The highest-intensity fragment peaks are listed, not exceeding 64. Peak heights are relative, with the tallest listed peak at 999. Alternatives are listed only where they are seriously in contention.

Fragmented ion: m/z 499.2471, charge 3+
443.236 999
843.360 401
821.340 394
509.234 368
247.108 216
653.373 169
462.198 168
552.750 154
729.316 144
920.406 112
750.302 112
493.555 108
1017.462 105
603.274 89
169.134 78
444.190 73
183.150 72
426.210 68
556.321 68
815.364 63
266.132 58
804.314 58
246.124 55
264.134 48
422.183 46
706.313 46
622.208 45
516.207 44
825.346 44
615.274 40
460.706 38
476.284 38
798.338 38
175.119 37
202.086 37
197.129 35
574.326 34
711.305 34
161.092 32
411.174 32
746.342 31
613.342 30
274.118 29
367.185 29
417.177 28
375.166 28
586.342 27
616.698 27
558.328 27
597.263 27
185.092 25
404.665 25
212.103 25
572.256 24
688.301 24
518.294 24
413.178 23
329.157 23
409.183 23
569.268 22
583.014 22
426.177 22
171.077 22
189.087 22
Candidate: EDRDVNNPLPNRG
Certainty: 0.99
Chemical formula: C60H98N22O23; Explained intensity: 44%; Bond coverage: 6 of 12; Precursor neutral mass: 1494.719 Da
Fragment assignments: y4 443.236; b7 843.360; y6 653.373; b8-NH3++ 462.198; b6 729.316; y4-NH3 426.210; y5 556.321; a7 815.364; b7++ 422.183; b4 516.207; b7-H2O 825.346; b5 615.274; b6-H2O 711.305; b5-H2O 597.263; int NP 212.103; b7-H2O++ 413.178; y3-NH3 329.157

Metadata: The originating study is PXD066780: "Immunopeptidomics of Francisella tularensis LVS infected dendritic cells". MHC-II (I-Ab) complexes were immunoprecipitated with Y-3P antibody, acid-eluted and cleaned by SCX and C18 solid-phase extraction. Bacterial pellets were lysed in SDC and digested with Lys-C/trypsin. Nano-LC C18 reversed phase with positive-mode HCD DDA on a Q Exactive. No protease was used to prepare these peptides. Note that the instrument was Q Exactive.